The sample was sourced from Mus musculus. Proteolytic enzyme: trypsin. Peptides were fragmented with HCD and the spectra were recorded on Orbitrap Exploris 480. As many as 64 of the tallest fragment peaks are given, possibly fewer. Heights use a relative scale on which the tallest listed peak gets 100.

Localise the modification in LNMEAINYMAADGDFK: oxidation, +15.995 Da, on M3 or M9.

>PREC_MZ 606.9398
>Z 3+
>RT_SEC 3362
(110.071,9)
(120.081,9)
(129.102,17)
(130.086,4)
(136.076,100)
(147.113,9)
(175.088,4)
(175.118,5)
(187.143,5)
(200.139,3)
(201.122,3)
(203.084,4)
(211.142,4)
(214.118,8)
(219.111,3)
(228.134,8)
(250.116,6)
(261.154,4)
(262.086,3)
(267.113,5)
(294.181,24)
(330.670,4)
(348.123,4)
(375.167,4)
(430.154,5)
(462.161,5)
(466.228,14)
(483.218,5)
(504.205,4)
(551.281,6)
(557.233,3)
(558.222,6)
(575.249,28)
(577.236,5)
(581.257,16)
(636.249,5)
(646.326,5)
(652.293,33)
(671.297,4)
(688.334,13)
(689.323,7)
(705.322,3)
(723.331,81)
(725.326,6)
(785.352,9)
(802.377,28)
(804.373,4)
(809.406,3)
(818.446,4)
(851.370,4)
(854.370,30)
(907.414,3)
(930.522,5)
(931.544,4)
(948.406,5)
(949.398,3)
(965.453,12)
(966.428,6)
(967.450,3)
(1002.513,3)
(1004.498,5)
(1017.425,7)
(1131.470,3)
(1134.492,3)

The site is M3, and the peptide is written LNM(ox)EAINYMAADGDFK. M3 fits b5 at 575.249, b7 at 802.377 and y8 at 854.370; the alternative, M9, fails to.

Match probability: 99%
Assigned peaks:
120.08  imm(F)
129.10  y1-H2O
130.09  y1-NH3
136.08  imm(Y)
147.11  y1
175.09  MA-CO internal
200.14  a2
203.08  MA internal
228.13  b2
262.09  NM(ox) internal
294.18  y2
348.12  M(ox)EA internal
375.17  b3
466.23  y4
557.23  b5-H2O
558.22  b5-NH3
575.25  b5
581.26  y5
652.29  y6
688.33  b6
705.32  y7-H2O
723.33  y7
785.35  b7-NH3
802.38  b7
854.37  y8
948.41  b8-NH3
1017.43  y9
1131.47  y10